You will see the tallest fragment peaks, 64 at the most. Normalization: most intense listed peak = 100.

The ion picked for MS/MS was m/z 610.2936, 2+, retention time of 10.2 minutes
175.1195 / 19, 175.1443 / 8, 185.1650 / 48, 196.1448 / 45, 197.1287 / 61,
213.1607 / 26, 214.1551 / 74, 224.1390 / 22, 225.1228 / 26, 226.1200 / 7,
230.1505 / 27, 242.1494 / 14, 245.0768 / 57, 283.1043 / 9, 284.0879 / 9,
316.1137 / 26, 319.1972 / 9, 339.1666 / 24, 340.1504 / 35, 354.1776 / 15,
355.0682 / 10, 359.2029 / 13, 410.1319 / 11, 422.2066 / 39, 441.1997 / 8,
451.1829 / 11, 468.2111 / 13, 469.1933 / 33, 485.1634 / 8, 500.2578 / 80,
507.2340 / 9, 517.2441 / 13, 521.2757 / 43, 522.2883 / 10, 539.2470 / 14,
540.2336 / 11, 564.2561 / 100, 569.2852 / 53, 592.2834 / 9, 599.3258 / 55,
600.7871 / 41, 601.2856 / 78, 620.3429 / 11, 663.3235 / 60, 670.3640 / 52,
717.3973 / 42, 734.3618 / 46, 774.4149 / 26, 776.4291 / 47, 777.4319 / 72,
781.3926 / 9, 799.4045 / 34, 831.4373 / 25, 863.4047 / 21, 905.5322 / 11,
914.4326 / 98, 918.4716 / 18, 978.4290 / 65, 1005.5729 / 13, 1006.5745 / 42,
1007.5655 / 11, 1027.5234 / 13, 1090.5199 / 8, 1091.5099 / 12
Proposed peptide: QLDEAVGNM[Oxidation]AR
Reliability: strong, 90%
Elemental formula: C48H82N16O19S
Explained intensity: 52%
Bonds covered: 8 of 10
From protein: A-kinase anchor protein 4 (AKAP4, A0A8U0MUB6)
Measured neutral mass: 1218.573 Da
Ion assignments: 175.1195 -> y1; 507.2340 -> y4; 564.2561 -> y5; 663.3235 -> y6; 734.3618 -> y7; 863.4047 -> y8; 978.4290 -> y9; 1091.5099 -> y10; 242.1494 -> b2; 500.2578 -> y5-CH4SO; 599.3258 -> y6-CH4SO; 670.3640 -> y7-CH4SO; 799.4045 -> y8-CH4SO; 914.4326 -> y9-CH4SO; 224.1390 -> b2-H2O; 225.1228 -> b2-NH3; 339.1666 -> b3-H2O; 340.1504 -> b3-NH3; 468.2111 -> b4-H2O; 469.1933 -> b4-NH3; 539.2470 -> b5-H2O; 540.2336 -> b5-NH3; 214.1551 -> a2; 601.2856 -> precursor-H2O++; 316.1137 -> int. DEA

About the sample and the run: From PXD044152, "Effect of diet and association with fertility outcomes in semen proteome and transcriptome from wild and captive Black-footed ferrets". The biological material was derived from Mustela nigripes. Sample details: material: semen (pooled by diet group); method: C18 nanoLC 60 min, Orbitrap Exploris 480, data-dependent acquisition. The protein sample was treated with trypsin for digestion.